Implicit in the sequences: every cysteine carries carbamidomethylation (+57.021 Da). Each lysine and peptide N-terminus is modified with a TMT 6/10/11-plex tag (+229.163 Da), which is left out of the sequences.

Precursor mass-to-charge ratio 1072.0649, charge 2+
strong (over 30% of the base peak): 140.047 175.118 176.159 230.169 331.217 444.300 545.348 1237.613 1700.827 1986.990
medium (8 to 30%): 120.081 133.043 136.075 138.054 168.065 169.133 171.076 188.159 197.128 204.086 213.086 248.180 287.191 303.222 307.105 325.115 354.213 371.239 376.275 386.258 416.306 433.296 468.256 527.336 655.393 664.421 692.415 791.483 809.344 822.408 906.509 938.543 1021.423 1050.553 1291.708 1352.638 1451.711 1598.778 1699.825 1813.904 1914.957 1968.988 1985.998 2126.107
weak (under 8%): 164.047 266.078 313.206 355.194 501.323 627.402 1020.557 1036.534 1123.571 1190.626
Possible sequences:
  TITFVDNSTISYSNPVR | firm, 99%
Mods: only the fixed ones
Precursor mass error: -0.3 ppm
Share of listed intensity explained: 53%
Bond coverage: 11 of 16
Taxon: Nematostella vectensis
Order not fixed by the main ion series: T9-I10, S11-N14, P15-V16
Identified fragments: 175.118 y1, 371.239 y3, 822.408 y7, 1036.534 y9, 1123.571 y10, 1237.613 y11, 1352.638 y12, 1451.711 y13, 1598.778 y14, 1699.825 y15, 331.217 b1, 444.300 b2, 545.348 b3, 692.415 b4, 791.483 b5, 906.509 b6, 1020.557 b7, 1968.988 b16, 354.213 y3-NH3, 527.336 b3-H2O, 1190.626 b9-H2O, 303.222 a1, 416.306 a2, 664.421 a4, 169.133 PV-CO internal, 197.128 PV internal, 120.081 imm(F), 136.075 imm(Y), 230.169 cleaved tag

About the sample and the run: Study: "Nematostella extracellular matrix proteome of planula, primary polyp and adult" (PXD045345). The specimen is from Nematostella vectensis. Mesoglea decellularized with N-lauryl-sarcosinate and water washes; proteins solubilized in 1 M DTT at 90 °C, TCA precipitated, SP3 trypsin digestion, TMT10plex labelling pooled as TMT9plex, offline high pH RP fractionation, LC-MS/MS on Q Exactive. Sample details: material: decellularized mesoglea (extracellular matrix). Peptides were produced with trypsin as the protease. Mass spectrometer: Q Exactive.